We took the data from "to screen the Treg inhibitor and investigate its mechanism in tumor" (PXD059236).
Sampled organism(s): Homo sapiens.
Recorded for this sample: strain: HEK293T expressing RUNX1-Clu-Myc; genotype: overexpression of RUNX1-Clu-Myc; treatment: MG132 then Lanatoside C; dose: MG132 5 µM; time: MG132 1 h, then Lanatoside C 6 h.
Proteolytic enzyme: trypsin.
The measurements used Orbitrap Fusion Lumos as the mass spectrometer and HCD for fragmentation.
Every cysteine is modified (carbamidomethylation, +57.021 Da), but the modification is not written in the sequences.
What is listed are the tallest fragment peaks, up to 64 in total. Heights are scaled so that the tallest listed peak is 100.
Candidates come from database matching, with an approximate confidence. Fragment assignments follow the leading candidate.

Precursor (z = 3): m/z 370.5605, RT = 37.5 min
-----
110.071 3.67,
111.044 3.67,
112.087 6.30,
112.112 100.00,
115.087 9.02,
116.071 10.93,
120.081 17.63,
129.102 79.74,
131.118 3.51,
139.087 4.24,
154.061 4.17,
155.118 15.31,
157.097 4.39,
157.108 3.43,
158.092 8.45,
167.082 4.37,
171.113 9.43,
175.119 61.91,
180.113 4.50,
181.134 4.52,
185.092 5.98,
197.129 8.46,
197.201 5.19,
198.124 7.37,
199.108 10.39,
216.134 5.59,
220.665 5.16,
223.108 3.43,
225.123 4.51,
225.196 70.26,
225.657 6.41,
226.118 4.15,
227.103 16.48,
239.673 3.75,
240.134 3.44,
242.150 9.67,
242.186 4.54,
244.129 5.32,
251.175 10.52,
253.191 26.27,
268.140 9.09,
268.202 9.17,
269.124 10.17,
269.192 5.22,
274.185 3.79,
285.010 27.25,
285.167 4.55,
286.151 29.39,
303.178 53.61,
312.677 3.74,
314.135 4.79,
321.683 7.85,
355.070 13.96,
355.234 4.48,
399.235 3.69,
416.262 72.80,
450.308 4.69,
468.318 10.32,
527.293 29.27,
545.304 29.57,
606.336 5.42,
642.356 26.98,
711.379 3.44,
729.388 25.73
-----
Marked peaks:
- y1 +R, 175.12
- y2 +Q, 303.18
- y3 +I, 416.26
- y4 +E, 545.30
- y5 +P, 642.36
- y5^2, 321.68
- y6 +S, 729.39
- b2 +(+26.02)-IL, 253.19
- b4 +KS, 468.32
- y1-18, 157.11
- y1-17, 158.09
- y2-18, 285.17
- y2-17, 286.15
- y3-17, 399.24
- y4-18, 527.29
- y5-18^2, 312.68
- y6-18, 711.38
- b4-18, 450.31
- b4-18^2, 225.66
- b5-18^2, 274.19
- a1, 112.11
- a2, 225.20
- int(SP-28), 157.10
- int(SP-18), 167.08
- int(SP), 185.09
- int(KS-18), 198.12
- int(PE-28), 199.11
- int(KS), 216.13
- int(PE), 227.10
- int(IQ), 242.15
- int(LK), 242.19
- int(SPE), 314.14
- immonium R-17, 112.09
Best hit: (+26.02)-ILKSPEIQR [fairly high]
Modifications: an acetaldehyde adduct on the N-terminus
Theoretical neutral mass: 1108.6604 Da
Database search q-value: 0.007
Source protein: Large ribosomal subunit protein uL4 (RPL4, P36578)
Organism: Homo sapiens
Order not fixed by the main ion series: I1-L2